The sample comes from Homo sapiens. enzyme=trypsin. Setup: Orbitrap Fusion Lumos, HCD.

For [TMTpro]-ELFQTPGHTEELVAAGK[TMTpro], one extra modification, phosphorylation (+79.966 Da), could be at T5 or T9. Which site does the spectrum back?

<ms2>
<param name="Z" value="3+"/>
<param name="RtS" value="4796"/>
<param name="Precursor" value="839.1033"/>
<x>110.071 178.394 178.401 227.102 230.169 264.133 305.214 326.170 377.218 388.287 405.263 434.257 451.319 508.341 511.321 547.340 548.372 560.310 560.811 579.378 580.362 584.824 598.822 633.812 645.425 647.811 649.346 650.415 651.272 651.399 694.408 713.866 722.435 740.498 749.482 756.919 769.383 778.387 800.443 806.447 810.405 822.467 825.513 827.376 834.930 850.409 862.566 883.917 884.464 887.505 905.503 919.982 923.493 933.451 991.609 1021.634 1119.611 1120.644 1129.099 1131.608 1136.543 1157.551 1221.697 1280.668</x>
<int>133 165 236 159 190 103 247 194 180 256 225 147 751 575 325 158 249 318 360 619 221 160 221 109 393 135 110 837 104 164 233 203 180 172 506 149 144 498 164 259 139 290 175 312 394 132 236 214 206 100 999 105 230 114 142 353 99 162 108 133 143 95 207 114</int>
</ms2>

T5 accounts for b8^2+ at 647.811, y12^2+ at 756.919 and y9 at 1221.697, which T9 cannot do. The modification is located at T5, i.e. [TMTpro]-ELFQT[Phospho]PGHTEELVAAGK[TMTpro].

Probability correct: 90%
Fragment matches: 905.503 is b5-98, 650.415 is y4, 451.319 is y1, 579.378 is y3, 508.341 is y2, 749.482 is y5, 778.387 is b11-98^2+, 834.930 is b12-98^2+, 827.376 is b11^2+, 822.467 is b4, 806.447 is precursor-98^3+, 305.214 is whole tag, 862.566 is y6, 694.408 is b3, 598.822 is b8-98^2+, 883.917 is b12^2+, 1221.697 is y9, 884.464 is b13-98^2+, 713.866 is b10-98^2+, 1120.644 is y8, 547.340 is b2, 756.919 is y12^2+, 434.257 is b1, 991.609 is y7, 647.811 is b8^2+, 110.071 is Imm-H, 933.451 is b13^2+, 649.346 is b9-98^2+, 919.982 is b14-98^2+, 651.272 is PGHTEE internal, 1157.551 is b7